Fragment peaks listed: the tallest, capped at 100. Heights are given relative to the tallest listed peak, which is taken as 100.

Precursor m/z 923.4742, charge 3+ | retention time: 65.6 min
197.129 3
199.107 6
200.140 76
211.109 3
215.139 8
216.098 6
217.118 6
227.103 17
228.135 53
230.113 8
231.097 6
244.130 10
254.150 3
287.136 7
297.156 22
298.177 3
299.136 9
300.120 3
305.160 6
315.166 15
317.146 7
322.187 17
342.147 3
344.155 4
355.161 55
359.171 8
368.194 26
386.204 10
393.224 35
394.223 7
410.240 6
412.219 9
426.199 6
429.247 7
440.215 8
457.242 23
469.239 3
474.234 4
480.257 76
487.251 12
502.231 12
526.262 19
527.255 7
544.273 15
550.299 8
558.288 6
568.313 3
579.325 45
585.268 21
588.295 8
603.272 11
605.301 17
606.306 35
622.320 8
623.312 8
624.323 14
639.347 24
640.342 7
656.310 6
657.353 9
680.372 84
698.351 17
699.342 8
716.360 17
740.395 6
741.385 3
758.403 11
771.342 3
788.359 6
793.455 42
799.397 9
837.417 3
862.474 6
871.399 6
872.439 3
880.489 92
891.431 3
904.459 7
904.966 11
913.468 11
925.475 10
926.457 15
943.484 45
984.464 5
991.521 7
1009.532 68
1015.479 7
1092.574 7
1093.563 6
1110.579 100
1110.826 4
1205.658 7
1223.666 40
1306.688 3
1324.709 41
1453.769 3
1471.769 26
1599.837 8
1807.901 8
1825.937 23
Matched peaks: y2 +FR = 322.187; y3 +A = 393.224; y4 +S = 480.257; y5 +V = 579.325; y6 +T = 680.372; y7 +L = 793.455; y8 +S = 880.489; y9 +E = 1009.532; y10 +T = 1110.579; y11 +L = 1223.666; y12 +T = 1324.709; y13 +F = 1471.769; y14 +Q = 1599.837; y16 +PE = 1825.937; y16 2+ = 913.468; b2 +NI = 228.135; b3 +S = 315.166; b4 +A = 386.204; b5 +A = 457.242; b6 +S = 544.273; b7 +I = 657.353; b8 +T = 758.403; b9 +N = 872.439; b10 +A = 943.484; y2-NH3 = 305.160; y8-H2O = 862.474; y9-H2O = 991.521; y10-H2O = 1092.574; y11-H2O = 1205.658; y12-H2O = 1306.688; y13-H2O = 1453.769; y16-H2O 2+ = 904.459; b2-NH3 = 211.109; b3-H2O = 297.156; b4-H2O = 368.194; b5-NH3 = 440.215; b6-H2O = 526.262; b7-H2O = 639.347; b8-H2O = 740.395; b8-NH3 = 741.385; b10-H2O = 925.475; b10-NH3 = 926.457; a2 = 200.140; a5 = 429.247; internal IT-H2O = 197.129; internal PE-CO = 199.107; internal IT = 215.139; internal TN = 216.098; internal PE = 227.103; internal SAA = 230.113; internal TE = 231.097; internal TNA = 287.136; internal SAAS = 317.146; internal PEQ = 355.161; internal APEQ = 426.199; internal PEQF = 502.231; internal PEQFT = 603.272; internal PEQFTL = 716.360; y16-H2O 2+ 13C = 904.966
Top candidate: NISAASITNAPEQFTLTESLTVSAFR (prob. 99%)
Theoretical neutral mass: 2767.4028 Da
Precursor error: -0.7 ppm
Cleavages seen: 22 of 25
Protein: Lipoprotein (MXAN_7199, Q1CWB1)
Species: Myxococcus xanthus
Precursor neutral mass: 2767.401 Da

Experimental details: Sample species: Myxococcus xanthus DK 1622. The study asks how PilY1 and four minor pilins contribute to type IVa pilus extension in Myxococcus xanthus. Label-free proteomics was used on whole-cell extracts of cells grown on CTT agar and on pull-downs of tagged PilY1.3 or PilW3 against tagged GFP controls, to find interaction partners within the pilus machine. Experimental condition: strain: DK1622 derivative. Protein digestion was performed with trypsin. Instrument: Q Exactive.